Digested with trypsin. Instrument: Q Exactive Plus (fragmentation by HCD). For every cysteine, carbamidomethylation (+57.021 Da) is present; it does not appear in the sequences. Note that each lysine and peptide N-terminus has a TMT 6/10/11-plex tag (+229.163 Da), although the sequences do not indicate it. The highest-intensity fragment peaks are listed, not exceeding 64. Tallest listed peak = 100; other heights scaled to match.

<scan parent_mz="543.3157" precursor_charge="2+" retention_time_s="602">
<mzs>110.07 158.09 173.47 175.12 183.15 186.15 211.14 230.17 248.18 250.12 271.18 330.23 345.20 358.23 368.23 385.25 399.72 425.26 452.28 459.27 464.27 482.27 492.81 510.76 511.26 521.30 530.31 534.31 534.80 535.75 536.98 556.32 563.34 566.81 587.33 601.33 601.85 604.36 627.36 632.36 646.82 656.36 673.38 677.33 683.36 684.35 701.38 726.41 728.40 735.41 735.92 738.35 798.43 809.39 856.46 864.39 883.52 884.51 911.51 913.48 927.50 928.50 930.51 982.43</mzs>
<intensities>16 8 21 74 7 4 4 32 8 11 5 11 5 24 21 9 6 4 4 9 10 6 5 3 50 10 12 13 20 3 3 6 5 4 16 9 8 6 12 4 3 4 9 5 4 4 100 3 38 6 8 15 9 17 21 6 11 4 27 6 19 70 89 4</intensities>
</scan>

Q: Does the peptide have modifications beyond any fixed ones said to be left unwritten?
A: No, none to report.

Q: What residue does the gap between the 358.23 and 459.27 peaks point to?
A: The spacing of 101.04 matches threonine (T), whose residue mass is 101.05.

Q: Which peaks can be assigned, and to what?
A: 175.12: y1 | 385.25: y3 | 556.32: y5 | 627.36: y6 | 728.40: y7 | 358.23: b1 | 459.27: b2 | 530.31: b3 | 587.33: b4 | 701.38: b5 | 798.43: b6 | 911.51: b7 | 158.09: y1-17 | 271.18: y2-17 | 368.23: y3-17 | 482.27: y4-17 | 683.36: b5-18 | 684.35: b5-17 | 330.23: a1 | 673.38: a5 | 883.52: a7 | 534.31: prec-18^2 | 534.80: prec-17^2 | 183.15: internal PL-28 | 211.14: internal PL | 230.17: intact tag

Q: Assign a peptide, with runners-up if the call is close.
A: QTAGNPLR
Estimated confidence: 0.99
Runners-up: none in contention

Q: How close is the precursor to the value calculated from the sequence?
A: Error in ppm: -2.2 (calculated m/z 543.3169).